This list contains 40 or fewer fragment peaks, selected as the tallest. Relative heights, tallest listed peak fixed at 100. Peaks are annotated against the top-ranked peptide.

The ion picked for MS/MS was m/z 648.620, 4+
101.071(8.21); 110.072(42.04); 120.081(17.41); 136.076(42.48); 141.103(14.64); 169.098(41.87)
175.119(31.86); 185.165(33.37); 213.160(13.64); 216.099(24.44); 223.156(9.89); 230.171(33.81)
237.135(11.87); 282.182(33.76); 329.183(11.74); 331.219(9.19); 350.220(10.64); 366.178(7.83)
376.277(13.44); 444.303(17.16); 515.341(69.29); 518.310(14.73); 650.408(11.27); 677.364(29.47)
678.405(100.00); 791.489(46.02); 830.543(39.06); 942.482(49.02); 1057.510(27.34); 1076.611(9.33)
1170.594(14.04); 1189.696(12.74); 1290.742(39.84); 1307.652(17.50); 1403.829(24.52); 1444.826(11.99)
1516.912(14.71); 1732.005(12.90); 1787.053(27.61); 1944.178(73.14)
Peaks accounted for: 678.405: b4; 515.341: b3; 942.482: y7; 791.489: b5; 136.076: Imm-Y; 110.072: Imm-H; 169.098: internal PA; 230.171: whole tag; 282.182: internal LPA; 185.165: internal IV-CO; 175.119: y1; 677.364: y5; 1787.053: b14; 1057.510: y8; 1307.652: y10; 444.303: b2; 518.310: internal PAIVH; 141.103: internal PA-CO; 1170.594: y9; 213.160: internal IV; 237.135: internal VH; 650.408: a4; 350.220: internal IVH; 331.219: b1; 101.071: Imm-Q; 366.178: internal HIN(deam)
Proposed sequence: (tmt)-TLAYLLPAIVHIN(deam)HQPYLER
Reliability: 99%
Runners-up: none found
PTMs: a TMT 6/10/11-plex tag on the N-terminus and deamidation on N13
Matched intensity: 71%
Cleavages seen: 12 of 19
Protein: Probable ATP-dependent RNA helicase DDX17 (DDX17, Q92841)
Residues: 222-241

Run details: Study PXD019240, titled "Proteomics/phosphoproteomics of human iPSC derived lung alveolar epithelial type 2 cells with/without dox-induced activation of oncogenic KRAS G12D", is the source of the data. Sample: Homo sapiens. Conditions of this sample: strain: iPSC line with NKX2-1 GFP and SFTPC tdTomato reporters; material: iPSC-derived alveolar epithelial type 2 cells; genotype: doxycycline-inducible KRAS G12D in AAVS1; extract: whole proteome; tmt mix: doxycycline vs vehicle. Cleavage enzyme: trypsin. Spectra from Q Exactive HF-X. Peaks come from MaxQuant's processed lists, in which most multiply charged fragments are given as 1+.